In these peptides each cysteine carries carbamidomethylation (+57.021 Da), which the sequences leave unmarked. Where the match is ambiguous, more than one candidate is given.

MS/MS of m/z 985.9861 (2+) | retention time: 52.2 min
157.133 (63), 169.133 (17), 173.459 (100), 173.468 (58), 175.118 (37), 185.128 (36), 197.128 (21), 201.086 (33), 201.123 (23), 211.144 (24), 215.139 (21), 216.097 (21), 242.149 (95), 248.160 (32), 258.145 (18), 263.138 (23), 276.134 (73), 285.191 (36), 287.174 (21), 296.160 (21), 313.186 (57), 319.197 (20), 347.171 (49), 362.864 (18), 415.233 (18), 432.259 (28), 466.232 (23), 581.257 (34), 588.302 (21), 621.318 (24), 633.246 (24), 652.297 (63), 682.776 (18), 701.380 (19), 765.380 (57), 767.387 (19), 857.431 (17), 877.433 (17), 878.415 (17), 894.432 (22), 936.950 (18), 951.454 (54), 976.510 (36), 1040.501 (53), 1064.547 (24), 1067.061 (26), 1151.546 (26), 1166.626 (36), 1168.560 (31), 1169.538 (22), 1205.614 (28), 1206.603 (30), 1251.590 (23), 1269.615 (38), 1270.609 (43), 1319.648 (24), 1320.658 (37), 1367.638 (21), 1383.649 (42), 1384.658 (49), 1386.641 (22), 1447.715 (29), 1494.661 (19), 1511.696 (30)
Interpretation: AIGAFQNTQFQLADM(+15.99)ATK
Probability: 99%
Mods: oxidation on M15
Molecular formula: C86H135N23O28S
Backbone bonds with an ion: 14 of 17
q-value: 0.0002
Measured neutral mass: 1969.958 Da
Residues the ladder does not order: A1-I2, F10-Q11, T17-K18
Marked peaks: 157.13 a2, 185.13 b2, 242.15 b3, 248.16 y2, 276.13 internal GAF, 285.19 a4, 313.19 b4, 319.20 y3, 347.17 internal AFQ, 466.23 y4, 581.26 y5, 588.30 y6-CH4SO, 652.30 y6, 701.38 y7-CH4SO, 765.38 y7, 976.51 y9-CH4SO, 1040.50 y9, 1151.55 y10-NH3, 1168.56 y10, 1205.61 y11-CH4SO, 1251.59 y11-H2O, 1269.62 y11, 1270.61 y11+i, 1319.65 y12-CH4SO, 1320.66 y12-CH4SO+i, 1383.65 y12, 1384.66 y12+i, 1447.72 y13-CH4SO, 1511.70 y13

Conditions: Proteins were proteolysed with trypsin. Precursors were fragmented using HCD; instrument: Orbitrap Fusion.